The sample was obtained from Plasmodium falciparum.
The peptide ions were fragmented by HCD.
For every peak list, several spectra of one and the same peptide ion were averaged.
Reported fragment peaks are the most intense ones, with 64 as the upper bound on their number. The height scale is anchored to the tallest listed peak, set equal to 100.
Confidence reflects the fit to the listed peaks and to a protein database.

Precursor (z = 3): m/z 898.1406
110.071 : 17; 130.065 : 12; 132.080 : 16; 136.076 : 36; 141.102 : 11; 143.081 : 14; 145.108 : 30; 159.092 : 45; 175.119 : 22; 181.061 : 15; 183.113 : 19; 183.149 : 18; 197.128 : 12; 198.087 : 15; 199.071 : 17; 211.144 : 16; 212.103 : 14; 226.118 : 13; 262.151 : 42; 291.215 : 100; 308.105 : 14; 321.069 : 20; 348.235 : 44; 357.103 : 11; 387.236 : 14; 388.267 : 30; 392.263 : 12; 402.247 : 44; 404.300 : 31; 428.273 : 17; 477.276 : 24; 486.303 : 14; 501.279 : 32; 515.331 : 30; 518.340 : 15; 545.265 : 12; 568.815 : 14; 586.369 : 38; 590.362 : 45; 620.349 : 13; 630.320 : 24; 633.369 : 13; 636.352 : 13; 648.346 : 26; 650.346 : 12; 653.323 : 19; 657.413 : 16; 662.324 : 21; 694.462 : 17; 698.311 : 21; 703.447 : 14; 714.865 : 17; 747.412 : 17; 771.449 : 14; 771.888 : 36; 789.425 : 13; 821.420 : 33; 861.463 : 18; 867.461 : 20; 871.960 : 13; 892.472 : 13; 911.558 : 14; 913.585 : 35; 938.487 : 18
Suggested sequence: [iTRAQ4plex]-EINEFSK[iTRAQ4plex]YENVLATILYDSR (confidence 99%)
Mods: an iTRAQ 4-plex tag on the N-terminus and an iTRAQ 4-plex tag on K7
Molecular formula: C116[13C]6H190N28[15N]2O38
Calculated mass: 2691.3999 Da
Backbone bonds with an ion: 13 of 19
Order not shown by the fragments: E1-I2, F5-K7, T14-I15, L16-D18
Fragment ions: imm(Y) at 136.076, tag ion at 145.108, y1+ at 175.119, y2+ at 262.151, b2+ at 387.236, b3+ at 501.279, b7++ at 568.815, b4+ at 630.320, internal EFSK[iTRAQ4plex] at 636.352, b8++ at 650.346, y5+ at 653.323, b9++ at 714.865, b10++ at 771.888, b11++ at 821.420, y7+ at 867.461, precursor-NH3+++ at 892.472, y8+ at 938.487